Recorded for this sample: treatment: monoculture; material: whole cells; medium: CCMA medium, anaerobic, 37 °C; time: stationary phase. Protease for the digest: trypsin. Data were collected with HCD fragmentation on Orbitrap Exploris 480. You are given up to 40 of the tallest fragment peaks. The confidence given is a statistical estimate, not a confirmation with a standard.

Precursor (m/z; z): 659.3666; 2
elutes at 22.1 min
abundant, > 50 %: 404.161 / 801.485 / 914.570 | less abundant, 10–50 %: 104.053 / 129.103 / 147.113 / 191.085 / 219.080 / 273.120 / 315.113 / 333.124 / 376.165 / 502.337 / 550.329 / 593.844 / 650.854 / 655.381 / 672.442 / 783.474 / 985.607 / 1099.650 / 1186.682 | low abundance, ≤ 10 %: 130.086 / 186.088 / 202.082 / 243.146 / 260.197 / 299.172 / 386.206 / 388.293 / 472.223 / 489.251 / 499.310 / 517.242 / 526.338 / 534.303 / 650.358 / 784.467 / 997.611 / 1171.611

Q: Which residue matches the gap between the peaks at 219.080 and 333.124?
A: With a residue mass of 114.043, asparagine (N) matches the gap of 114.044.

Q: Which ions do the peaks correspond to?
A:
147.113: y1 +K
260.197: y2 +L
388.293: y3 +K
502.337: y4 +N
672.442: y6 +GL
801.485: y7 +E
914.570: y8 +I
985.607: y9 +A
1099.650: y10 +N
550.329: y10²⁺
1186.682: y11 +S
593.844: y11²⁺
219.080: b2 +MS
333.124: b3 +N
404.161: b4 +A
517.242: b5 +I
1171.611: b11
129.103: y1-H2O
130.086: y1-NH3
783.474: y7-H2O
315.113: b3-H2O
191.085: a2
376.165: a4
489.251: a5
650.358: precursor-H2O²⁺
650.854: precursor-NH3²⁺
186.088: internal NA
202.082: internal SN
243.146: internal NK
273.120: internal SNA
299.172: internal NAI
386.206: internal SNAI
104.053: imm. M

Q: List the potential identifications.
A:
1. MSNAIEGLNKLK [99%]

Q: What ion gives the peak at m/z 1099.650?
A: The m/z 1099.650 peak is y10, meaning the last 10 residues (NAIEGLNKLK), charge 1+.

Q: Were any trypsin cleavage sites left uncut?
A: 1 skipped, after K10.

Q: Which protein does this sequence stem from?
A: Cell division protein FtsZ (ftsZ, Q6LXB6, Methanococcus maripaludis), residues 168 to 179.

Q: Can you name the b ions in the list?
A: b2, b3, b4, b5 and b11.